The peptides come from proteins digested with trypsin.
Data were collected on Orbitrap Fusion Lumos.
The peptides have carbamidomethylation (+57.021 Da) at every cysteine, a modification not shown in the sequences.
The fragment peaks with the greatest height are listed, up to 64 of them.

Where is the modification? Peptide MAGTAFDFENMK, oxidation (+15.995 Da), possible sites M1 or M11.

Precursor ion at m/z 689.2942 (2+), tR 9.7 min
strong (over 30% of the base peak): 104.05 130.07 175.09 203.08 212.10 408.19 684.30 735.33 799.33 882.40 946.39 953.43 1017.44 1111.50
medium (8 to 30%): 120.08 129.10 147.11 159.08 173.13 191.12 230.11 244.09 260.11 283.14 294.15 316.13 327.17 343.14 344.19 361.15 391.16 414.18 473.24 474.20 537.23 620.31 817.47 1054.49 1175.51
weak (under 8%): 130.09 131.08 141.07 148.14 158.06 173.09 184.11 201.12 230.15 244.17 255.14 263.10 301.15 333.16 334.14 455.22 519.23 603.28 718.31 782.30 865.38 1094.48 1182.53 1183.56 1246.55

So it is M11: MAGTAFDFENM(ox)K. There is a fit between b2 at 203.08, y6 at 799.33 and y7 at 946.39 and M11, and none between b2 at 203.08, y6 at 799.33 and y7 at 946.39 and M1.

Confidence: 0.99
Fragment matches:
- 104.05: imm M
- 120.08: imm F
- 129.10: y1-H2O
- 130.09: y1-NH3
- 131.08: internal GT-CO
- 141.07: internal GT-H2O
- 147.11: y1
- 159.08: internal GT
- 173.09: internal TA
- 175.09: a2
- 203.08: b2
- 212.10: internal AGT-H2O
- 230.11: internal AGT
- 230.15: y2-CH4SO
- 244.09: internal EN
- 260.11: b3
- 263.10: internal FD
- 294.15: y2
- 301.15: internal AGTA
- 333.16: a4
- 334.14: internal AFD
- 343.14: b4-H2O
- 344.19: y3-CH4SO
- 361.15: b4
- 391.16: y3-NH3
- 408.19: y3
- 414.18: b5-H2O
- 473.24: y4-CH4SO
- 519.23: y4-H2O
- 537.23: y4
- 620.31: y5-CH4SO
- 684.30: y5
- 735.33: y6-CH4SO
- 782.30: y6-NH3
- 799.33: y6
- 882.40: y7-CH4SO
- 946.39: y7
- 953.43: y8-CH4SO
- 1017.44: y8
- 1054.49: y9-CH4SO
- 1111.50: y10-CH4SO
- 1175.51: y10
- 1246.55: y11